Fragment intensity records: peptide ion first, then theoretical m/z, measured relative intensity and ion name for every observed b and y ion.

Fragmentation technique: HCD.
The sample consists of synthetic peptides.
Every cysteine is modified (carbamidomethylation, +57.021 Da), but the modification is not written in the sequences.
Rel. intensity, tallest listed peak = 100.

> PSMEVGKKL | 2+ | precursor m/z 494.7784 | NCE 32
132.102 : 19 <y1>
185.092 : 57 <b2>
260.197 : 54 <y2>
316.133 : 10 <b3>
388.292 : 11 <y3>
402.736 : 5 <y7 2+>
429.231 : 32 <b8 2+>
445.175 : 42 <b4>
445.313 : 26 <y4>
446.252 : 10 <y8 2+>
544.244 : 12 <b5>
544.382 : 25 <y5>
673.424 : 23 <y6>
729.360 : 17 <b7>
804.465 : 51 <y7>
857.455 : 7 <b8>
891.497 : 100 <y8>

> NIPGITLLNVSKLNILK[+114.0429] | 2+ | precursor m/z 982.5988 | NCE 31
228.134 : 14 <b2>
261.156 : 45 <y1>
325.187 : 3 <b3>
374.240 : 44 <y2>
382.208 : 4 <b4>
487.324 : 6 <y3>
495.293 : 5 <b5>
596.340 : 3 <b6>
601.367 : 7 <y4>
625.877 : 4 <b12 2+>
682.419 : 4 <b13 2+>
709.424 : 12 <b7>
714.451 : 4 <y5>
735.456 : 1 <y12 2+>
795.983 : 1 <b15 2+>
822.508 : 5 <b8>
842.546 : 6 <y6>
869.035 : 100 <y15 2+>
925.577 : 4 <y16 2+>
929.578 : 22 <y7>
936.551 : 1 <b9>
1028.646 : 11 <y8>
1035.620 : 3 <b10>
1142.689 : 26 <y9>
1250.747 : 6 <b12>
1255.773 : 16 <y10>
1363.831 : 12 <b13>
1368.857 : 8 <y11>
1469.905 : 12 <y12>
1477.874 : 6 <b14>
1590.958 : 2 <b15>
1640.010 : 2 <y14>
1737.063 : 9 <y15>

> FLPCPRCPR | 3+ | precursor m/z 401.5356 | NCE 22
261.160 : 4 <b2>
343.182 : 1 <y5 2+>
471.723 : 100 <y7 2+>
528.266 : 3 <y8 2+>